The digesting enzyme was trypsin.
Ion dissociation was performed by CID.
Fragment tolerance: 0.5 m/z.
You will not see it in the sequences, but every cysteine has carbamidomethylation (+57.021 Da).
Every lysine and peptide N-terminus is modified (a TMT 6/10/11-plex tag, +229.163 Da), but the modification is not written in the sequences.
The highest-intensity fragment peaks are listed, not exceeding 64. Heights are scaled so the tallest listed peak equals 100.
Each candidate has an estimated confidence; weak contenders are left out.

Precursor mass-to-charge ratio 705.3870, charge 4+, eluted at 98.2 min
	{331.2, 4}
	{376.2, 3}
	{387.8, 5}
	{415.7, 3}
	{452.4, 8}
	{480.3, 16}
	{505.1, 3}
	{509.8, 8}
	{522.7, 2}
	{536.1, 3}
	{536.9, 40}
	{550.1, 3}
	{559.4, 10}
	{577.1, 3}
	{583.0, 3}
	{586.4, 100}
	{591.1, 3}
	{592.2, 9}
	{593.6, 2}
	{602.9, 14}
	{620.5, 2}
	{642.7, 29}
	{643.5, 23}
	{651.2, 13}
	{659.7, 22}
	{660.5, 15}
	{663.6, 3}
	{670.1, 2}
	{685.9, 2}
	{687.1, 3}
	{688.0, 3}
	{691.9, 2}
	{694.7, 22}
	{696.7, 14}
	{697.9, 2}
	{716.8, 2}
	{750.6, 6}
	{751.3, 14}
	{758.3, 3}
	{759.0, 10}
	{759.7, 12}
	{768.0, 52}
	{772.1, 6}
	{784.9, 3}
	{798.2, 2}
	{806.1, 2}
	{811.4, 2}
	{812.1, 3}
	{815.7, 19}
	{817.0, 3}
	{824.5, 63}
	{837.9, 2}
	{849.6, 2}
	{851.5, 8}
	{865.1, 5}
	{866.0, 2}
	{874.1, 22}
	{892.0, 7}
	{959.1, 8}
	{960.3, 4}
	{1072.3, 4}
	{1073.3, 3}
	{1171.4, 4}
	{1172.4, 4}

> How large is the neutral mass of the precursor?
Taking the proton mass 1.00728 off the m/z and then multiplying by 4 gives 2817.519 Da.

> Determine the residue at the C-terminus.
Residue: lysine (K).

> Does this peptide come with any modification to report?
No, none.

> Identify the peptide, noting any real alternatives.
LDPFQELVLESNSVDELREK
Reliability: 99%

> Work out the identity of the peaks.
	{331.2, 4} n/a
	{376.2, 3} y1+
	{387.8, 5} n/a
	{415.7, 3} n/a
	{452.4, 8} n/a
	{480.3, 16} b6++
	{505.1, 3} n/a
	{509.8, 8} n/a
	{522.7, 2} n/a
	{536.1, 3} n/a
	{536.9, 40} b7++
	{550.1, 3} n/a
	{559.4, 10} y7++
	{577.1, 3} n/a
	{583.0, 3} n/a
	{586.4, 100} b8++
	{591.1, 3} n/a
	{592.2, 9} n/a
	{593.6, 2} n/a
	{602.9, 14} y8++
	{620.5, 2} n/a
	{642.7, 29} n/a
	{643.5, 23} n/a
	{651.2, 13} n/a
	{659.7, 22} n/a
	{660.5, 15} n/a
	{663.6, 3} n/a
	{670.1, 2} n/a
	{685.9, 2} n/a
	{687.1, 3} n/a
	{688.0, 3} n/a
	{691.9, 2} n/a
	{694.7, 22} n/a
	{696.7, 14} n/a
	{697.9, 2} n/a
	{716.8, 2} n/a
	{750.6, 6} n/a
	{751.3, 14} b11++
	{758.3, 3} n/a
	{759.0, 10} y11-H2O++
	{759.7, 12} n/a
	{768.0, 52} y11++
	{772.1, 6} n/a
	{784.9, 3} n/a
	{798.2, 2} n/a
	{806.1, 2} n/a
	{811.4, 2} n/a
	{812.1, 3} n/a
	{815.7, 19} y12-H2O++
	{817.0, 3} n/a
	{824.5, 63} y12++
	{837.9, 2} n/a
	{849.6, 2} n/a
	{851.5, 8} b13++
	{865.1, 5} n/a
	{866.0, 2} n/a
	{874.1, 22} y13++
	{892.0, 7} n/a
	{959.1, 8} n/a
	{960.3, 4} n/a
	{1072.3, 4} n/a
	{1073.3, 3} n/a
	{1171.4, 4} n/a
	{1172.4, 4} n/a